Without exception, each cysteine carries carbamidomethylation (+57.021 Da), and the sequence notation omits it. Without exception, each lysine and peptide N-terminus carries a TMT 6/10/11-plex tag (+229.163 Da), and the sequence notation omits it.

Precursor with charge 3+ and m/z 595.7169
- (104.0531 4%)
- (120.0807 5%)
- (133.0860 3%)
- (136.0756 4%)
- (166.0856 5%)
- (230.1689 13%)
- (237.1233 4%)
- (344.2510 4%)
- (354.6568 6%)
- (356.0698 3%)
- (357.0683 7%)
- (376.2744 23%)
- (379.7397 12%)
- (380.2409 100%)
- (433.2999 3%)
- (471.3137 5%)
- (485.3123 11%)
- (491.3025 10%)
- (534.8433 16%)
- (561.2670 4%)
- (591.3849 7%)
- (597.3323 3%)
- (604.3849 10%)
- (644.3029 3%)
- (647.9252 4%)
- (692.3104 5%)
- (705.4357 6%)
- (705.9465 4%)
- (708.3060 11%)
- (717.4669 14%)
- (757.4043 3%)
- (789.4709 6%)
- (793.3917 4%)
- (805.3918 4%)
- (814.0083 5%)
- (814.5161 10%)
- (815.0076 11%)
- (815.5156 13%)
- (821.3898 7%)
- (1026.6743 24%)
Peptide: GKDPLVLLDK 99%
Molecular formula: C74[13C]12H148N15[15N]3O21 | Calculated mass: 1784.1380 Da | Intensity explained: 60% | Bonds covered: 6 of 9 | Taxon: Mus musculus | Precursor neutral mass: 1784.129 Da | Stretches of unproven order: G1-D3, P4-L5
Peak annotations: 230.17 = cleaved tag | 376.27 = y1 | 380.24 = b3 2+ | 485.31 = b5 2+ | 491.30 = y2 | 534.84 = b6 2+ | 591.38 = b7 2+ | 604.38 = y3 | 647.93 = b8 2+ | 705.44 = b9 2+ | 717.47 = y4 | 1026.67 = y7

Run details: The biological source of the sample is Mus musculus. Sample details: material: brain; tmt mix: wobbler and wild type; fraction: 5. Proteolytic enzyme: trypsin. What were the spectra measured on? Q Exactive.